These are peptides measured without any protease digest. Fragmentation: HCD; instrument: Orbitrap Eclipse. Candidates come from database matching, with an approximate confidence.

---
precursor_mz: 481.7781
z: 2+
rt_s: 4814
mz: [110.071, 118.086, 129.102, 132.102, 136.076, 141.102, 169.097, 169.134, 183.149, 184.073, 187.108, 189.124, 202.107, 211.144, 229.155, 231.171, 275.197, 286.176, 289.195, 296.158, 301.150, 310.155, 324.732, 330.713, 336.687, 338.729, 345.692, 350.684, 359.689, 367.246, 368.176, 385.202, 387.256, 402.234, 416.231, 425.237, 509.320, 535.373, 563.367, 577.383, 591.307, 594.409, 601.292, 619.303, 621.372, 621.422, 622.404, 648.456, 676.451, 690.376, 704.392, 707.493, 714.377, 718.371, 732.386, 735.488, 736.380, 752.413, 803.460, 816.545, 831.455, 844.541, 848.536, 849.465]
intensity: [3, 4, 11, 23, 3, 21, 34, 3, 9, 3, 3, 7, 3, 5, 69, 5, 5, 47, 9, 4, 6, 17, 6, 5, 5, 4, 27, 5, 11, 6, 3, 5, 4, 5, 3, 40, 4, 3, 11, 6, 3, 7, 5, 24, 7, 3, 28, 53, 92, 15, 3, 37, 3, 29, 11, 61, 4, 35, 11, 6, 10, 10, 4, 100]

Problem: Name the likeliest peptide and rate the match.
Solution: IPMRFSVL (probable, 95%)

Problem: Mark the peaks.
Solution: 132.102 is y1 +L | 231.171 is y2 +V | 621.372 is y5 +RFS | 752.413 is y6 +M | 849.465 is y7 +P | 425.237 is y7++ | 211.144 is b2 +IP | 732.386 is b6 | 831.455 is b7 +V | 416.231 is b7++ | 714.377 is b6-H2O | 183.149 is a2 | 704.392 is a6 | 803.460 is a7 | 385.202 is internal PMR | 619.303 is internal PMRFS | 718.371 is internal PMRFSV
Probable co-eluting peptide: LPRLPVPAV/2 at m/z 481.31, with 118.086 is y1 | 189.124 is y2 | 286.176 is y3 | 367.246 is b3 | 577.383 is b5 | 676.451 is b6 | 844.541 is b8 | 848.536 is y8